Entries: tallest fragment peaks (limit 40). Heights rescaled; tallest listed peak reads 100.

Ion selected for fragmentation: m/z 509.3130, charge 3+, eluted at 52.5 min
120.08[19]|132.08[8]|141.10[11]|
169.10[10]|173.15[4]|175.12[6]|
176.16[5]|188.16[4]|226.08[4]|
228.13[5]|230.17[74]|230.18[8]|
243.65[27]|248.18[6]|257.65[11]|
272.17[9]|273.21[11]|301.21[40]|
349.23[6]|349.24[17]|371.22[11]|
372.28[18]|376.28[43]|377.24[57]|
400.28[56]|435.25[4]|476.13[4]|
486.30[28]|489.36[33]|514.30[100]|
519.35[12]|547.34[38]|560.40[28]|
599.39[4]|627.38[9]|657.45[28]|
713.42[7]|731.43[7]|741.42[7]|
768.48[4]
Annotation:
376.28 y1
489.36 y2
560.40 y3
657.45 y4
377.24 b1
514.30 b2
257.65 b2++
627.38 b3
741.42 b4
371.22 b4++
435.25 b5++
768.48 y5-NH3
349.24 a1
486.30 a2
599.39 a3
141.10 PA-CO internal
169.10 PA internal
228.13 IN internal
120.08 imm(F)
230.17 whole tag
Candidate sequences:
#1 [+229.1629]-FHINQPALK[+229.1629] - 99%
Calculated monoisotopic mass: 1524.9182 Da; Bonds covered: 8 of 8; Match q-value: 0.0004; Neutral mass: 1524.917 Da; Stretches of unproven order: none

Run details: The origin of the sample is Mus musculus. enzyme=trypsin. Measured on Q Exactive HF (HCD).